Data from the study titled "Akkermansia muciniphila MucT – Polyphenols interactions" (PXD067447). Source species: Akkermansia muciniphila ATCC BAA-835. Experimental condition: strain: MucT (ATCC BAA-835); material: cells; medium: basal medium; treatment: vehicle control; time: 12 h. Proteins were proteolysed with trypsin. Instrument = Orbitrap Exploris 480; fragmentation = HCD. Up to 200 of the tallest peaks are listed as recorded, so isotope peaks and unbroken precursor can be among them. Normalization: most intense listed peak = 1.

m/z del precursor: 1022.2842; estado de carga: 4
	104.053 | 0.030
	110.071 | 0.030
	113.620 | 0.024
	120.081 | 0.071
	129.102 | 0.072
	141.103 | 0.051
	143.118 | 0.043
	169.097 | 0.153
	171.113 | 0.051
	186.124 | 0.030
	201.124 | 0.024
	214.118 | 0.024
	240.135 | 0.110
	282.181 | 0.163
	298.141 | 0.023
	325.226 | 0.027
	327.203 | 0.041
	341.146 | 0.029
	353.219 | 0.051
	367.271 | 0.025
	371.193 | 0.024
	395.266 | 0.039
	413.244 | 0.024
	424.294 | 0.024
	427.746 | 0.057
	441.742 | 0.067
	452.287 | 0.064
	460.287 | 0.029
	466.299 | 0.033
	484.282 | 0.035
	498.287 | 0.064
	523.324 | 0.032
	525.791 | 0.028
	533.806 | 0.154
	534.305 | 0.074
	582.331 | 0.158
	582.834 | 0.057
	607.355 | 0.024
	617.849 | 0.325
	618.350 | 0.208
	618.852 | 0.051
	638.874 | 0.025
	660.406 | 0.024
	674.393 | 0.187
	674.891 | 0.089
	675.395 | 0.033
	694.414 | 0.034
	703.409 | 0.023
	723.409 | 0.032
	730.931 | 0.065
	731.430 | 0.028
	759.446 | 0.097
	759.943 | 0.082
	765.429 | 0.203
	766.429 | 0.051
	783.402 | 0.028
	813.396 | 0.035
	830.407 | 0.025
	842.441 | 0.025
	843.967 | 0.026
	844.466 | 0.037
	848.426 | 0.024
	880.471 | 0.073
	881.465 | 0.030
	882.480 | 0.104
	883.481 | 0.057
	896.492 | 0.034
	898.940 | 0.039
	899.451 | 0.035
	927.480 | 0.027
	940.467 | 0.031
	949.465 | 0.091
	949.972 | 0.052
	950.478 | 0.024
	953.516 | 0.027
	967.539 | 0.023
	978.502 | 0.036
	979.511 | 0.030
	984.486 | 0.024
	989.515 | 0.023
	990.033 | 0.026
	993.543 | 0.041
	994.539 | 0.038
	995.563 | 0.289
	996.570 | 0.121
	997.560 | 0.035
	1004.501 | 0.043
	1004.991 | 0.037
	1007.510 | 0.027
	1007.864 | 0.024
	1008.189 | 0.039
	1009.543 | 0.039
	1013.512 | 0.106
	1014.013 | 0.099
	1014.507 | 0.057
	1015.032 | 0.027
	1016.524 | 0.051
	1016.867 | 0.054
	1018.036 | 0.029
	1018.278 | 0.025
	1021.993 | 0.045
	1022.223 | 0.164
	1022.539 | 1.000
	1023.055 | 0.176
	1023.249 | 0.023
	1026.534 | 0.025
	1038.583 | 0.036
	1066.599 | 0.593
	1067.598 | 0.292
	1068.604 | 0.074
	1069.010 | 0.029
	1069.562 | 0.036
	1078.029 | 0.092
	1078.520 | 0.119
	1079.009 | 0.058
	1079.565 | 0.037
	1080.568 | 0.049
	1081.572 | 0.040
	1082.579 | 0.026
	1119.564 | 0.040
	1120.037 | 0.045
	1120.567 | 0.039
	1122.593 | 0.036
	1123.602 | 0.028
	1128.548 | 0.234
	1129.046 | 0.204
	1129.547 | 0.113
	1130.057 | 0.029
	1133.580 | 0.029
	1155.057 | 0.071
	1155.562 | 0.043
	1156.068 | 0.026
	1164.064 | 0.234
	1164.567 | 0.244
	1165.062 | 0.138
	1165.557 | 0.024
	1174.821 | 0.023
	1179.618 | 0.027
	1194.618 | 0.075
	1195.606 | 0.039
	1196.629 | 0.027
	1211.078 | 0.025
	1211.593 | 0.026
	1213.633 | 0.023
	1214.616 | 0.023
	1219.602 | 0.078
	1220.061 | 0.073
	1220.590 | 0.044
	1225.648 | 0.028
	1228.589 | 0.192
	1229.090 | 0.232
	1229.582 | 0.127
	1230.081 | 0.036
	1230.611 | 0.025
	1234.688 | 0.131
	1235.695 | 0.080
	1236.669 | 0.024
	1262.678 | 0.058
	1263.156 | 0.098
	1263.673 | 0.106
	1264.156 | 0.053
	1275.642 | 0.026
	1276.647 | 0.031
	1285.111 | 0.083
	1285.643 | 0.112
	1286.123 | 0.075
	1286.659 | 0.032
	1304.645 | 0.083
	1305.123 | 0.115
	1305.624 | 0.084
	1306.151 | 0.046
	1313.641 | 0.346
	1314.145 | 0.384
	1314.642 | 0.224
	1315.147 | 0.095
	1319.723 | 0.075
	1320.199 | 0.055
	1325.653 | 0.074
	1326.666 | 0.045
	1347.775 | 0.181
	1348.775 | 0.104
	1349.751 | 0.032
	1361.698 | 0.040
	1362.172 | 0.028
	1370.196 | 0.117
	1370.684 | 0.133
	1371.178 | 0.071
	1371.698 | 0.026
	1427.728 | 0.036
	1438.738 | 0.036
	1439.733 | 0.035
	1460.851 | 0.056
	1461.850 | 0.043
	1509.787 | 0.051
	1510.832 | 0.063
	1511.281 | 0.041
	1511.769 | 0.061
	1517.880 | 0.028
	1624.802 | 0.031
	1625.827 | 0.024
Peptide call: AVDNIRNVIAPALIGLEATEQTTADALMNSLDGTFNKAK
Match confidence: confident, 99%
Molecular formula: C176H293N49O60S; Monoisotopic mass: 4085.1103 Da; Error: -0.6 ppm; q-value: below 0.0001; Species: Akkermansia muciniphila
Fragment assignments:
b10: 1066.599
y25^2 iso1: 1314.145
y25^2: 1313.641
b12^2: 617.849
b10 iso1: 1067.598
b9: 995.563
y22^2 iso1: 1164.567
y21^2: 1128.548
y22^2: 1164.064
y23^2 iso1: 1229.090
y25^2 iso2: 1314.642
b12^2 iso1: 618.350
y21^2 iso1: 1129.046
y7: 765.429
y23^2: 1228.589
b13^2: 674.393
b13: 1347.775
IAP internal: 282.181
b11^2: 582.331
b10^2: 533.806
AP internal: 169.097
y22^2 iso2: 1165.062
b12: 1234.688
y23^2 iso2: 1229.582
b9 iso1: 996.570
y26^2: 1370.196
y25-NH3^2: 1305.123
y21^2 iso2: 1129.547
APA internal: 240.135
y19^2: 1013.512
b13 iso1: 1348.775
b8: 882.480
y19^2 iso1: 1014.013
b15^2: 759.446
y25^2 iso3: 1315.147
y20^2: 1078.029
y18^2: 949.465
b13^2 iso1: 674.891
y25-NH3^2 iso1: 1305.624
y25-H2O^2: 1304.645
y24^2: 1285.111
b15^2 iso1: 759.943
b12 iso1: 1235.695
y11: 1194.618
b10 iso2: 1068.604
y12: 1325.653
b10^2 iso1: 534.305
y23-NH3^2: 1220.061
y1-H2O: 129.102
immonium F: 120.081
y22-H2O^2: 1155.057
b8^2: 441.742
b14^2: 730.931
b9^2: 498.287
PALIG internal: 452.287
b11^2 iso1: 582.834
b8 iso1: 883.481
y19^2 iso2: 1014.507
b14: 1460.851
y18^2 iso1: 949.972
b2: 171.113
AP-CO internal: 141.103
y14: 1509.787
IAPA internal: 353.219
b12^2 iso2: 618.852
y7 iso1: 766.429
y10: 1080.568
y21-NH3^2: 1120.037
y12 iso1: 1326.666
b14 iso1: 1461.850
a2: 143.118
y19-H2O^2: 1004.501
y22-H2O^2 iso1: 1155.562
y9: 993.543
NVI internal: 327.203
y10 iso1: 1081.572
PALI internal: 395.266
y17^2: 898.940
y9 iso1: 994.539
y23^2 iso3: 1230.081
y13: 1438.738
y13 iso1: 1439.733
b13^2 iso2: 675.395
y15: 1624.802
y18-H2O^2: 940.467
NV-CO internal: 186.124
immonium M: 104.053
prec-NH3^4: 1018.036
y4: 460.287
y21^2 iso3: 1130.057
y20-H2O^2: 1069.010
b7: 783.402
b14^2 iso1: 731.430
b15: 1517.880
y29^3: 1007.510
y22-H2O^2 iso2: 1156.068
y10 iso2: 1082.579
prec-NH3^4 iso1: 1018.278
y22^2 iso3: 1165.557
y5: 607.355
y2-NH3: 201.124
GLEA internal: 371.193
NV internal: 214.118
y18^2 iso2: 950.478
y16^2: 848.426